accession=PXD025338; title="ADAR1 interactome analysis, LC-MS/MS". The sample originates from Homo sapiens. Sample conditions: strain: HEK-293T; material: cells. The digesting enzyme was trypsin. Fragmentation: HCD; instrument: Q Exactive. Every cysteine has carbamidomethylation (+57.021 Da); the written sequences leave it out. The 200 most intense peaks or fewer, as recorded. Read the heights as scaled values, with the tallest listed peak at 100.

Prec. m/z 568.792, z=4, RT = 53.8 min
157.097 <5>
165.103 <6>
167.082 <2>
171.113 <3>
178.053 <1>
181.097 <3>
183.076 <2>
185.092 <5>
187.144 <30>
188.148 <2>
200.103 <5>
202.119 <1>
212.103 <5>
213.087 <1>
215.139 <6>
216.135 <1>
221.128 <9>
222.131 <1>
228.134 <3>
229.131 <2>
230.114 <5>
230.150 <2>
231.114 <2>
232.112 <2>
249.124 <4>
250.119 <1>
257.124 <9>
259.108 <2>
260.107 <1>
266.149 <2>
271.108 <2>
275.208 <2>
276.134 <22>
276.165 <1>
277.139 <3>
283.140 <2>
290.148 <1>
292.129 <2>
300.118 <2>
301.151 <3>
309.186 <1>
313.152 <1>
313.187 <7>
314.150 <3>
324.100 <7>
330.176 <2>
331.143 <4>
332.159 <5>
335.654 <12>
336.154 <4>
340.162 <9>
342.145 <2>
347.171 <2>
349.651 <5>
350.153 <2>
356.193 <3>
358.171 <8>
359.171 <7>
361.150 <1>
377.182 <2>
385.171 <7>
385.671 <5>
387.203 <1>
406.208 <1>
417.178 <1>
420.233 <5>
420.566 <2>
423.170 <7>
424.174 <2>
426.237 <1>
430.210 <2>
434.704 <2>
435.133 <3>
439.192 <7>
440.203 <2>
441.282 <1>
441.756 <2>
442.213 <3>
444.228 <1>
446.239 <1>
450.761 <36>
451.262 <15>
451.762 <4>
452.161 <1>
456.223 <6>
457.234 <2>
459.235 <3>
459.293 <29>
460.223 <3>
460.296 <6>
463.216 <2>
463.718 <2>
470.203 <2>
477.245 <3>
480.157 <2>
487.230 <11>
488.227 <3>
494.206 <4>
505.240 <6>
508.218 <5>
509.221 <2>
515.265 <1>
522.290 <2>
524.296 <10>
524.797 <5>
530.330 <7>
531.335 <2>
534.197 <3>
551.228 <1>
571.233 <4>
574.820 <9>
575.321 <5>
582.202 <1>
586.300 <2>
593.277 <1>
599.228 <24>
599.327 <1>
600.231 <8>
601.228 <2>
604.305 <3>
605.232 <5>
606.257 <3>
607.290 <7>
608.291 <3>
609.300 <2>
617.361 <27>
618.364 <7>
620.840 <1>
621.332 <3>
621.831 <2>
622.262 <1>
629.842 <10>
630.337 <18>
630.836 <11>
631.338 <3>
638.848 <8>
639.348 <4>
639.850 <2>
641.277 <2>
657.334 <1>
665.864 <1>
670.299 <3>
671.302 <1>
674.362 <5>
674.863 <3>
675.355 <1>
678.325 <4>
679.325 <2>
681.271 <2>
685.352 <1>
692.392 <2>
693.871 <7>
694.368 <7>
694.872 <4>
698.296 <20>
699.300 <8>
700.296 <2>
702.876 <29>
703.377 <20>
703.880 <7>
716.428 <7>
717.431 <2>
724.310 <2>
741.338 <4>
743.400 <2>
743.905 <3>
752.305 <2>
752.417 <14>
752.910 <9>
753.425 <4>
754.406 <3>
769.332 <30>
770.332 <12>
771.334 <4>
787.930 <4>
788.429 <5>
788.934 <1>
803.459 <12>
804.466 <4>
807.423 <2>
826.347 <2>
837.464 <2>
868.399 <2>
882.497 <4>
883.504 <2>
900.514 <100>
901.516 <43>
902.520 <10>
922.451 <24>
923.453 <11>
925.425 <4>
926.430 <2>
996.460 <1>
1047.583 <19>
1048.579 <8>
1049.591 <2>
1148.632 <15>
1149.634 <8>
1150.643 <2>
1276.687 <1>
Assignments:
- 275.208: y2 +KK
- 459.293: y4 +PS
- 230.150: y4 2+
- 530.330: y5 +A
- 617.361: y6 +S
- 309.186: y6 2+
- 716.428: y7 +V
- 803.459: y8 +S
- 900.514: y9 +P
- 450.761: y9 2+
- 1047.583: y10 +F
- 524.296: y10 2+
- 1148.632: y11 +T
- 574.820: y11 2+
- 1276.687: y12 +Q
- 638.848: y12 2+
- 426.237: y12 3+
- 674.362: y13 2+ +A
- 702.876: y14 2+ +G
- 752.417: y15 2+ +V
- 787.930: y16 2+ +A
- 837.464: y17 2+ +V
- 276.134: b2 +FQ
- 439.192: b3 +Y
- 599.228: b4 +C
- 698.296: b5 +V
- 769.332: b6 +A
- 868.399: b7 +V
- 925.425: b8 +G
- 996.460: b9 +A
- 441.282: y4-H2O
- 882.497: y9-H2O
- 441.756: y9-H2O 2+
- 629.842: y12-H2O 2+
- 630.337: y12-NH3 2+
- 693.871: y14-H2O 2+
- 694.368: y14-NH3 2+
- 743.400: y15-H2O 2+
- 743.905: y15-NH3 2+
- 259.108: b2-NH3
- 582.202: b4-NH3
- 681.271: b5-NH3
- 752.305: b6-NH3
- 571.233: a4
- 670.299: a5
- 741.338: a6
- 157.097: int. VG
- 167.082: int. PS-H2O
- 171.113: int. VA
- 185.092: int. PS
- 200.103: int. AQ
- 202.119: int. QT-CO
- 212.103: int. QT-H2O
- 216.135: int. SK
- 221.128: int. TF-CO
- 228.134: int. AVG
- 230.114: int. QT
- 231.114: int. TF-H2O
- 232.112: int. CV-CO
- 249.124: int. TF
- 257.124: int. GAQ
- 260.107: int. CV
- 283.140: int. AQT-H2O
- 292.129: int. QY
- 301.151: int. AQT
- 313.187: int. PSK
- 314.150: int. FPS-H2O
- 324.100: int. YC
- 331.143: int. CVA
- 332.159: int. FPS
- 356.193: int. VGAQ
- 358.171: int. GAQT
- 359.171: int. QTF-H2O
- 377.182: int. QTF
- 423.170: int. YCV
- 430.210: int. CVAV
- 452.161: int. QYC
- 494.206: int. YCVA
- 551.228: int. QYCV
- 222.131: int. TF-CO isotope
- 277.139: b2 isotope
- 424.174: int. YCV isotope
- 451.262: y9 2+ isotope
- 451.762: y9 2+ 2nd isotope
- 460.296: y4 isotope
- 524.797: y10 2+ isotope
- 531.335: y5 isotope
- 575.321: y11 2+ isotope
- 600.231: b4 isotope
- 618.364: y6 isotope
- 630.836: y12-NH3 2+ isotope
- 631.338: y12-NH3 2+ 2nd isotope
- 639.348: y12 2+ isotope
- 639.850: y12 2+ 2nd isotope
- 671.302: a5 isotope
- 674.863: y13 2+ isotope
- 694.872: y14-NH3 2+ isotope
- 699.300: b5 isotope
- 703.377: y14 2+ isotope
- 703.880: y14 2+ 2nd isotope
- 717.431: y7 isotope
- 770.332: b6 isotope
- 771.334: b6 2nd isotope
- 788.429: y16 2+ isotope
- 788.934: y16 2+ 2nd isotope
- 804.466: y8 isotope
- 883.504: y9-H2O isotope
- 901.516: y9 isotope
- 902.520: y9 2nd isotope
- 926.430: b8 isotope
- 1048.579: y10 isotope
- 1049.591: y10 2nd isotope
- 1149.634: y11 isotope
- 1150.643: y11 2nd isotope
Top hit: FQYCVAVGAQTFPSVSAPSKK, 0.99
Modifications: only the fixed ones
Molecular formula: C103H158N26O30S
Intensity explained: 74%
Bonds covered: 17 of 20
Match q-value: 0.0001
Organism: Homo sapiens
Measured neutral mass: 2271.139 Da